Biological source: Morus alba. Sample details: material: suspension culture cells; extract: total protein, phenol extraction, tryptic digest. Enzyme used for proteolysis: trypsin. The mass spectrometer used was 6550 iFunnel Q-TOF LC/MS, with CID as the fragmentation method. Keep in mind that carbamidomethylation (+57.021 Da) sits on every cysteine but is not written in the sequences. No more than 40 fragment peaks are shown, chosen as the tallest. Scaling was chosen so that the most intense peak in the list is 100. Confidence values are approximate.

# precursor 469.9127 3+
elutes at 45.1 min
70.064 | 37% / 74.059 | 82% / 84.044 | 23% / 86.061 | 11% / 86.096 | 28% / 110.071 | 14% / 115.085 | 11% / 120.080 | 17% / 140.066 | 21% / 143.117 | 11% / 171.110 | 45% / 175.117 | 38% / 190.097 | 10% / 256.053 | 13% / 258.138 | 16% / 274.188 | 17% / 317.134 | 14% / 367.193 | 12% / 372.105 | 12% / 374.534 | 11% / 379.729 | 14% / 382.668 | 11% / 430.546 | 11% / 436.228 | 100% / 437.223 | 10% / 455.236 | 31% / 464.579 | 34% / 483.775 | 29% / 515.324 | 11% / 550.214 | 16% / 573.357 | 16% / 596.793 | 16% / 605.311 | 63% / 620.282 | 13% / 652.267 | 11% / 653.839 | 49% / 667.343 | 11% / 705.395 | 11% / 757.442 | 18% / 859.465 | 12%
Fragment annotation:
70.064	Imm-P
74.059	a1
84.044	Imm-E-H2O
86.096	Imm-L/I
110.071	Imm-H
171.110	a2
175.117	y1
274.188	y2
317.134	b6-H2O++
436.228	y11+++
515.324	y4
596.793	y10-NH3++
605.311	y10++
653.839	y11++
757.442	y6
Putative IDs: {"TPS[+27.9949]EAHLEQIVR": "fairly high"}
Molecular formula: C60H98N18O21
Precursor mass error: +0.6 ppm
Explained intensity: 60%
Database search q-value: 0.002
Neutral mass: 1406.716 Da
Stretches of unproven order: S3-H6, L7-E8, Q9-I10